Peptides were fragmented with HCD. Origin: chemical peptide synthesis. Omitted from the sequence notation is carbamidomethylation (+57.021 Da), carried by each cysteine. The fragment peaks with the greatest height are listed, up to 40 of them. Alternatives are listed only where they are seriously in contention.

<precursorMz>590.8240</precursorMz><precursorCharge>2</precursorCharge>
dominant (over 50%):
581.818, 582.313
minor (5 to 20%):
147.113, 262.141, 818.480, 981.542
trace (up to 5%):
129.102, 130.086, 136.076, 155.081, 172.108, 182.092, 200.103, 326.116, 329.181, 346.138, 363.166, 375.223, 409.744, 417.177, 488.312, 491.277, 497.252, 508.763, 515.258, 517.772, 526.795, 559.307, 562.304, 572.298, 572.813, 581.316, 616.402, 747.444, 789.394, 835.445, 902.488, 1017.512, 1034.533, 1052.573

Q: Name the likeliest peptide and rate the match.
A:
#1 QAYAMKIIDK (confidence 99%)

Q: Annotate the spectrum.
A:
y1-H2O: 129.102
y1-NH3: 130.086
imm. Y: 136.076
y1: 147.113
a2: 172.108
b2-H2O: 182.092
b2: 200.103
y2: 262.141
b3-NH3: 346.138
b3: 363.166
y3: 375.223
y7 2+: 409.744
b4-NH3: 417.177
y4: 488.312
y8 2+: 491.277
b9-H2O 2+: 508.763
b9 2+: 517.772
y9 2+: 526.795
precursor-H2O 2+: 581.818
precursor-NH3 2+: 582.313
y5: 616.402
y6: 747.444
b7-NH3: 789.394
y7: 818.480
b8-NH3: 902.488
y8: 981.542
b9-NH3: 1017.512
b9: 1034.533
y9: 1052.573